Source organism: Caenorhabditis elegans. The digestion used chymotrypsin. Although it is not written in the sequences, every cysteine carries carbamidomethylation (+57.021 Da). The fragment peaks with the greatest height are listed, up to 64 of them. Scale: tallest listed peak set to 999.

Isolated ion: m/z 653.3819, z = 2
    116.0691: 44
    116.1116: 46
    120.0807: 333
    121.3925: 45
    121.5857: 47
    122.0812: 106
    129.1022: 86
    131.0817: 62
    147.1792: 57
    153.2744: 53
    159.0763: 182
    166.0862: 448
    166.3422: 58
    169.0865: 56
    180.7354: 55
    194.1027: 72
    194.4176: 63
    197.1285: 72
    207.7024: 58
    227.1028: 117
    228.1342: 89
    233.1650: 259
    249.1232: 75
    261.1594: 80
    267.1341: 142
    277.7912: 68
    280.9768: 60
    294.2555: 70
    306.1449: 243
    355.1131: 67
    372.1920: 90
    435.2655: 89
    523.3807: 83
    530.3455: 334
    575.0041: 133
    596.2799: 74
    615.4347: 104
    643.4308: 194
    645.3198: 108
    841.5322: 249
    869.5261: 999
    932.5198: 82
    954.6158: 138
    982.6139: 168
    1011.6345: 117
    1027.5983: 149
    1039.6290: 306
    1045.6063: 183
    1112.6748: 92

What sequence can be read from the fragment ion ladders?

The precursor m/z of 653.3819 at charge 2+ translates to a neutral mass of 1304.749 Da.

y ions: C-terminus first, starting mass water plus a proton (19.018):
y1 166.0862: +147.0684 = F
y2 267.1341: +101.0479 = T
y 932.5198: +665.3857 = residues left unassigned
y 1045.6063: +113.0865 = L/I
Subtracting the last y ion from MH+: 260.15 = possibly F + L/I (order not shown)

b ladder (N-terminus first), start = proton (1.007):
b2 261.1594: +260.1521 = possibly F + L/I (order not shown)
b4 530.3455: +269.1861 = possibly L/I + R (order not shown)
b5 643.4308: +113.0853 = L/I
b7 869.5261: +226.0953 = possibly E + P (order not shown)
b8 982.6139: +113.0878 = L/I
b9 1039.6290: +57.0151 = G
Subtract the last b ion from the whole peptide (MH+, less water): 248.12 = possibly F + T (order not shown)

From b 530.3455, y 932.5198 and the neutral mass: 156.10 = R

That gives [gap 260.1521]LRL[gap 226.0953]LGTF; these steps do not settle the rest. Mass does not tell L from I, so L stands for either.

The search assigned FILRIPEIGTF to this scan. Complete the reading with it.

The gap of 260.1521 is FI, calculated 260.152.
The gap of 226.0953 is PE, calculated 226.095.
The peptide's calculated mass is 1304.749 Da.

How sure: confident
Annotated peaks: 869.5261 = b7, 166.0862 = y1, 530.3455 = b4, 120.0807 = imm F, 1039.6290 = b9, 233.1650 = a2, 841.5322 = a7, 306.1449 = y3-18, 643.4308 = b5, 1045.6063 = y9, 159.0763 = int GT, 982.6139 = b8, 1027.5983 = y9-18, 267.1341 = y2, 954.6158 = a8, 1011.6345 = a9, 227.1028 = int PE, 645.3198 = y6-18, 615.4347 = a5, 435.2655 = b7^2+, 932.5198 = y8, 261.1594 = b2, 249.1232 = y2-18, 131.0817 = int GT-28